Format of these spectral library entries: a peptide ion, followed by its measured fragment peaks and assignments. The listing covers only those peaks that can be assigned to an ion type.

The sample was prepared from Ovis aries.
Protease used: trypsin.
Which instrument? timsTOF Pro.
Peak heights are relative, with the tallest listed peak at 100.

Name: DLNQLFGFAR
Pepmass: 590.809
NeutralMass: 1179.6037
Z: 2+
m_z: [325.151, 450.247, 454.191, 471.219, 580.289, 597.313, 710.404, 821.429, 838.449, 952.504]
RelativeIntensity: [6, 45, 2, 20, 4, 100, 37, 6, 5, 5]
assignment: ["b3-H2O", "y4", "b4-NH3", "b4", "y5-NH3", "y5", "y6", "y7-NH3", "y7", "y8"]
How sure: 0.99

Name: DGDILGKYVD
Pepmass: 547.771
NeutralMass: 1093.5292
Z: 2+
m_z: [270.072, 286.137, 288.082, 299.207, 349.187, 373.173, 396.171, 401.166, 448.253, 462.271, 486.257, 514.241, 571.278, 581.290, 694.381, 699.366, 844.420, 862.430]
RelativeIntensity: [9, 11, 70, 10, 32, 16, 6, 40, 11, 51, 6, 12, 7, 100, 62, 17, 15, 26]
assignment: ["b3-H2O", "int(GDI)", "b3", "int(LGK)", "int(GKY)", "a4", "y3", "b4", "int(GKYV)", "int(LGKY)", "a5", "b5", "b6", "y5", "y6", "b7", "b8-H2O", "b8"]
How sure: 0.99

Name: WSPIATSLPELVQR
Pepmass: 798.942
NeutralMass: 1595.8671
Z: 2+
m_z: [211.145, 274.121, 303.178, 353.164, 383.232, 515.329, 555.291, 644.379, 653.375, 662.385, 724.402, 741.423, 743.365, 854.509, 941.545, 1025.555, 1042.587, 1113.626, 1226.719, 1323.754]
RelativeIntensity: [5, 13, 3, 8, 7, 6, 15, 6, 14, 76, 4, 100, 4, 10, 43, 4, 28, 46, 10, 9]
assignment: ["int(PI)", "b2", "y2", "b3-H2O", "int(PIAT)", "y4", "b5", "y5", "y12-H2O(2+)", "y12(2+)", "y6-NH3", "y6", "b7", "y7", "y8", "y9-NH3", "y9", "y10", "y11", "y12"]
How sure: 0.99

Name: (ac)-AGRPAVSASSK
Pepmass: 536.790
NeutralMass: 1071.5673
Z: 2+
m_z: [321.177, 327.177, 332.183, 461.234, 479.246, 495.268, 513.264, 527.786, 594.333, 681.369, 811.441, 839.443, 926.470]
RelativeIntensity: [68, 37, 17, 28, 23, 22, 40, 100, 32, 57, 15, 44, 29]
assignment: ["y3", "b3", "b7-H2O(2+)", "y5-H2O", "y5", "b5", "int(PAVSAS)", "precursor-H2O(2+)", "b6", "b7", "a9", "b9", "b10"]
How sure: 0.99

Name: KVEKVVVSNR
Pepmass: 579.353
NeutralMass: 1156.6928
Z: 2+
m_z: [339.202, 357.212, 401.254, 456.279, 465.773, 466.272, 475.263, 485.306, 506.801, 515.312, 570.347, 570.838, 574.329, 584.368, 673.399, 683.458, 801.487, 912.536, 930.536, 1029.596]
RelativeIntensity: [9, 8, 10, 13, 12, 13, 23, 35, 7, 6, 5, 49, 93, 20, 100, 4, 51, 5, 22, 33]
assignment: ["b3-H2O", "b3", "y7(2+)", "int(VEKV)", "y8(2+)", "y8(2+) iso1", "y4", "b4", "y9-NH3(2+)", "y9(2+)", "precursor-H2O(2+)", "precursor-NH3(2+)", "y5", "b5", "y6", "b6", "y7", "y8-H2O", "y8", "y9"]
How sure: 0.99